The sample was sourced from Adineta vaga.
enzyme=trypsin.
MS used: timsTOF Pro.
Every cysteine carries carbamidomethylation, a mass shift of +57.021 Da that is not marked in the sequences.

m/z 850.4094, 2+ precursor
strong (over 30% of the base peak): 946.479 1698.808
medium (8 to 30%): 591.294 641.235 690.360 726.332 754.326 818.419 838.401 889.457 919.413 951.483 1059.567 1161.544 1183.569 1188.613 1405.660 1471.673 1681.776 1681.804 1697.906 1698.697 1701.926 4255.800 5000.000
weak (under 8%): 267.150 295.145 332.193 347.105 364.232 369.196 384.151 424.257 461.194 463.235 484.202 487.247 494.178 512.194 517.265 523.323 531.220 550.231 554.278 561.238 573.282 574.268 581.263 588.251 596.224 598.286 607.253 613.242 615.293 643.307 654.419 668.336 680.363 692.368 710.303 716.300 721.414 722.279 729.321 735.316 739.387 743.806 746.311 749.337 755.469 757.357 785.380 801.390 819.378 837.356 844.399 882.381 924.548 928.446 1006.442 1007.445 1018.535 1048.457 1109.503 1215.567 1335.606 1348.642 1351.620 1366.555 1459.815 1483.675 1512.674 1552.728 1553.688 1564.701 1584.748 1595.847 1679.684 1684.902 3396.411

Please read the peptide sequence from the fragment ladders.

Precursor: m/z 850.4094; charge: 2+; neutral mass: 1698.804 Da.

y ladder (C-terminus first), start = water + proton (19.018):
y? 332.193: +313.175 = an unread stretch
y? 463.235: +131.042 = M
y? 591.294: +128.059 = Q
y? 690.360: +99.066 = V
y? 818.419: +128.059 = Q
y? 889.457: +71.038 = A
y? 946.479: +57.022 = G
y? 1059.567: +113.088 = L/I
y? 1188.613: +129.046 = E
y? 1348.642: +160.029 = C(+57.02)
y? 1405.660: +57.018 = G
y? 1552.728: +147.068 = F
Last y ion to MH+: 147.08 = F

From the N-terminus, the b series, with one proton (1.007) as its origin:
b2 295.145: +294.138 = a mass that would fit F + F
b4 512.194: +217.049 = a mass that would fit C(+57.02) + G
b5 641.235: +129.041 = E
b6 754.326: +113.091 = L/I
b? 882.381: +128.055 = a mass that would fit Q, or A + G
b? 1109.503: +227.122 = a mass that would fit A + R, or L/I + N, or Q + V
b? 1553.688: +444.185 = an unread stretch
Remainder from the last b ion to MH+ minus water: 128.11 = K

The complement of y 332.193 lies 185.06 from b 1553.688: a mass that would fit A + N, or G + Q

These steps get as far as FFGCELGAQVQM<gap 185.06>K, leaving the gaps open. L = Leu or Ile.

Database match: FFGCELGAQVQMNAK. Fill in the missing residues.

Gap 185.06 -> NA (185.080)
Peptide mass: 1698.786 Da (calculated).

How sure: probable, 90%
Assignments: 332.193 (y3+), 463.235 (y4+), 591.294 (y5+), 690.360 (y6+), 818.419 (y7+), 889.457 (y8+), 946.479 (y9+), 1059.567 (y10+), 1188.613 (y11+), 1348.642 (y12+), 1405.660 (y13+), 1552.728 (y14+), 295.145 (b2+), 512.194 (b4+), 641.235 (b5+), 754.326 (b6+), 882.381 (b8+), 1109.503 (b10+), 1553.688 (b14+), 574.268 (y5-NH3+), 801.390 (y7-NH3+), 267.150 (a2+), 484.202 (a4+), 613.242 (a5+), 726.332 (a6+), 347.105 (GCE internal)